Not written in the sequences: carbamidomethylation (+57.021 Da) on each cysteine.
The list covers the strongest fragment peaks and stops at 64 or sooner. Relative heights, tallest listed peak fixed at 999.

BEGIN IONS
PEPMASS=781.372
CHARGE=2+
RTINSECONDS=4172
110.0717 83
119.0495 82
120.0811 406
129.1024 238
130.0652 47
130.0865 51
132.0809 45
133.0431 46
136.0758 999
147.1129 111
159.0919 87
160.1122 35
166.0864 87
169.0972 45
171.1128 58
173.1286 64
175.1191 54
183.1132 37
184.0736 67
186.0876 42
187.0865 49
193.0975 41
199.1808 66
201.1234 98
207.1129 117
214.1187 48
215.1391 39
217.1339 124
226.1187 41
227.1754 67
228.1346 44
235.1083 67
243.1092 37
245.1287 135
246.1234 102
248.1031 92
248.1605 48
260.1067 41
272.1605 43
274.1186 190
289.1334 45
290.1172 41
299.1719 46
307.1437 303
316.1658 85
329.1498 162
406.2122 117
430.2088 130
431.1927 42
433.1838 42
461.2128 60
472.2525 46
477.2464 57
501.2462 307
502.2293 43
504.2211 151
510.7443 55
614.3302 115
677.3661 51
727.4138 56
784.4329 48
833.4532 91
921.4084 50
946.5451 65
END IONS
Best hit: SWLNAADYVAAAYF - 0.75
Measured neutral mass: 1560.729 Da
Interpreted peaks: 120.08 [F immonium] | 136.08 [Y immonium] | 159.09 [W immonium] | 166.09 [y1+] | 214.12 [internal-AAA] | 246.12 [a2+] | 274.12 [b2+] | 299.17 [internal-LNA] | 329.15 [y2+] | 501.25 [b4+] | 921.41 [b8+]

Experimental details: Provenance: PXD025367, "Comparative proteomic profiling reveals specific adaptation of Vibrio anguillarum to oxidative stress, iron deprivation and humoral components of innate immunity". The sample: organism: Vibrio anguillarum. Enzyme: trypsin. The peptide ions were fragmented by HCD; the mass spectrometer was Q Exactive.